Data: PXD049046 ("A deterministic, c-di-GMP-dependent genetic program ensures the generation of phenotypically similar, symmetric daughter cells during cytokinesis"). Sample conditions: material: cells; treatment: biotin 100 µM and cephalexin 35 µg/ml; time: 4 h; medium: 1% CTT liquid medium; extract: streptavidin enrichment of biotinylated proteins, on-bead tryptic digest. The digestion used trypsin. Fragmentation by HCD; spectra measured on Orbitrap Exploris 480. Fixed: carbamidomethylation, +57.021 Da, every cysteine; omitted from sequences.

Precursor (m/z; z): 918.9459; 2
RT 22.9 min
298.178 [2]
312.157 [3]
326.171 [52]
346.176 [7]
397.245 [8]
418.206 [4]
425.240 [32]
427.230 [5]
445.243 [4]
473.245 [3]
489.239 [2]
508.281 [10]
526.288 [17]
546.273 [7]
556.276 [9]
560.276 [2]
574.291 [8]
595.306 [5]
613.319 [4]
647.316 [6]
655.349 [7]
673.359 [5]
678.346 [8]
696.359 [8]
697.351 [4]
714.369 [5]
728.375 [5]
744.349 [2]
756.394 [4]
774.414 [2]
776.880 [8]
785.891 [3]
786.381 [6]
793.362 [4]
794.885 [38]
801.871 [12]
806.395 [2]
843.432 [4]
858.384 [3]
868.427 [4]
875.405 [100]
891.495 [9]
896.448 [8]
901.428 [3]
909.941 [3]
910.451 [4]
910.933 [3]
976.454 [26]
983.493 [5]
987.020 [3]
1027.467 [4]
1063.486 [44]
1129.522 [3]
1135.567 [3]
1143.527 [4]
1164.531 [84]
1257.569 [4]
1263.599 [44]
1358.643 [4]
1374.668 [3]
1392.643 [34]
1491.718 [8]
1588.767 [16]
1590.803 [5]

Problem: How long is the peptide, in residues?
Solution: The peptide has 17 residues.

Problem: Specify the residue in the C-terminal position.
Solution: R = arginine.

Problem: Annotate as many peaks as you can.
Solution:
| m/z | ion |
|---|---|
| 418.206 | y3 |
| 489.239 | y4 |
| 546.273 | y5 |
| 647.316 | y6 |
| 875.405 | y8 |
| 976.454 | y9 |
| 1063.486 | y10 |
| 1164.531 | y11 |
| 1263.599 | y12 |
| 1392.643 | y13 |
| 1491.718 | y14 |
| 1588.767 | y15 |
| 794.885 | y15 2+ |
| 868.427 | y16 2+ |
| 346.176 | b3 |
| 445.243 | b4 |
| 574.291 | b5 |
| 673.359 | b6 |
| 774.414 | b7 |
| 858.384 | y8-NH3 |
| 785.891 | y15-H2O 2+ |
| 786.381 | y15-NH3 2+ |
| 427.230 | b4-H2O |
| 556.276 | b5-H2O |
| 655.349 | b6-H2O |
| 756.394 | b7-H2O |
| 843.432 | b8-H2O |
| 909.941 | p-H2O 2+ |
| 326.171 | int PVE |
| 425.240 | int PVEV |
| 526.288 | int PVEVT |
| 613.319 | int PVEVTS |
| 910.451 | p-H2O 2+ M+1 |

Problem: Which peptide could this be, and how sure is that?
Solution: {"TFPVEVTSTPMTGANER": 0.99}

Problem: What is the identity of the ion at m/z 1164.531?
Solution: The peak at m/z 1164.531 is y11: the last 11 residues (TSTPMTGANER), charge 1+.

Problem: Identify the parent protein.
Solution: Lipoprotein (HNV28_26995, A0A7Y4IME5), residues 31 to 47.

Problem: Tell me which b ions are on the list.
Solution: b3, b4, b5, b6 and b7.

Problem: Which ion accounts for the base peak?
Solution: m/z 875.405 is due to y8, that is, the last 8 residues (PMTGANER), charge 1+.